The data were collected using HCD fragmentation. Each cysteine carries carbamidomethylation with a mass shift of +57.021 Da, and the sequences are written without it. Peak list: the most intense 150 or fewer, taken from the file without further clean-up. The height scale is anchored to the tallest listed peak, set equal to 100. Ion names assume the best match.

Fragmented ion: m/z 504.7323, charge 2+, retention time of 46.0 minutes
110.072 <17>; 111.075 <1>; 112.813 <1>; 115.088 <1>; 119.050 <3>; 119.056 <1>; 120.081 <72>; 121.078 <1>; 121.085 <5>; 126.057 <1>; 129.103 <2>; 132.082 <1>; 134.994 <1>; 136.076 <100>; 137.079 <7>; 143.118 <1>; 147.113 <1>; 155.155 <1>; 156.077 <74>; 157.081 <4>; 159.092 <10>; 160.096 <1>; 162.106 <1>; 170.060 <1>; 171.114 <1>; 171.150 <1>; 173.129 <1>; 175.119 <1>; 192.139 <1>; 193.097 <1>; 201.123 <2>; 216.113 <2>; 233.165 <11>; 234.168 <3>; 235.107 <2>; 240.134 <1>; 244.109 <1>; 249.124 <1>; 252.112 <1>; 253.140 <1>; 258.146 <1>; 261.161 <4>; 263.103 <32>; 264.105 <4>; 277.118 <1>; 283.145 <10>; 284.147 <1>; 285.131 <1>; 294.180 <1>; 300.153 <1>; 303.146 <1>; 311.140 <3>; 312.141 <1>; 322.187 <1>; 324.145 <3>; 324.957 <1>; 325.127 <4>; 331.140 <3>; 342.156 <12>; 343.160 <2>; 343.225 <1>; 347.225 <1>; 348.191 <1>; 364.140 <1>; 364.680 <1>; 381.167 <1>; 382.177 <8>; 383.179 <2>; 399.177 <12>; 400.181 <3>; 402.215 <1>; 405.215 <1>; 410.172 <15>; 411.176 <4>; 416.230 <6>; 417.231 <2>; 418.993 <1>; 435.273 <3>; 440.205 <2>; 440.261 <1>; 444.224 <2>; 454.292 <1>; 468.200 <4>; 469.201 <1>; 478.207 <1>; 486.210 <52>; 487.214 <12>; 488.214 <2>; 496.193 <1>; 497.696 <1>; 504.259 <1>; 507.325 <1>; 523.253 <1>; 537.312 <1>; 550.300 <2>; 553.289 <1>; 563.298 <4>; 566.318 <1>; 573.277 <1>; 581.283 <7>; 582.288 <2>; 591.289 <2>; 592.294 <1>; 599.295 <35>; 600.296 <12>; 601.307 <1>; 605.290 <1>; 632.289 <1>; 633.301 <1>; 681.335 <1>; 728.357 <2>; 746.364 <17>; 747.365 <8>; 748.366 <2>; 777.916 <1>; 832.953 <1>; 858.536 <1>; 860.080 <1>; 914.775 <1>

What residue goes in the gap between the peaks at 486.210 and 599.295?
Gap: 113.085 | Match: leucine or isoleucine (L/I) | Residue mass: 113.084

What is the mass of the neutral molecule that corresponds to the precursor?
1007.450 Da, found by subtracting 1.00728 from the m/z and multiplying the difference by 2.

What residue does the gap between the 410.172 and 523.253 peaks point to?
Here the gap is 113.081, a match for leucine or isoleucine (L/I) with its residue mass of 113.084.

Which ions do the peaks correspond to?
y1 +H (156.077), y2 +W (342.156), y3 +G (399.177), y4 +S (486.210), y5 +L (599.295), y5²⁺ (300.153), y6 +F (746.364), b2 +(ac)-GY (263.103), b3 +F (410.172), b4 +L (523.253), y2-H2O (324.145), y3-H2O (381.167), y4-H2O (468.200), y5-H2O (581.283), y6-H2O (728.357), y6-H2O²⁺ (364.680), a2 (235.107), a3 (382.177), internal LS-CO (173.129), internal LS (201.123), internal GW-CO (216.113), internal FL-CO (233.165), internal LSG-H2O (240.134), internal GW (244.109), internal LSG (258.146), internal FL (261.161), internal YF-CO (283.145), internal YF (311.140), internal SGW (331.140), internal FLS (348.191), internal FLSG (405.215), internal LSGW (444.224), immonium H (110.072), immonium F (120.081), immonium Y (136.076), immonium W (159.092), immonium H M+1 (111.075), immonium F M+1 (121.085), immonium Y M+1 (137.079), y1 M+1 (157.081), immonium W M+1 (160.096), internal FL-CO M+1 (234.168), b2 M+1 (264.105), internal YF-CO M+1 (284.147), internal YF M+1 (312.141), y2 M+1 (343.160), a3 M+1 (383.179), y3 M+1 (400.181), b3 M+1 (411.176), y4-H2O M+1 (469.201), y4 M+1 (487.214), y4 M+2 (488.214), y5-H2O M+1 (582.288), y5 M+1 (600.296), y6 M+1 (747.365), y6 M+2 (748.366)

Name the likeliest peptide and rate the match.
(ac)-GYFLSGWH
Est. probability: 99%

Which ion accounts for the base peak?
The ion immonium Y gives the peak at m/z 136.076; it corresponds to the immonium ion of tyrosine.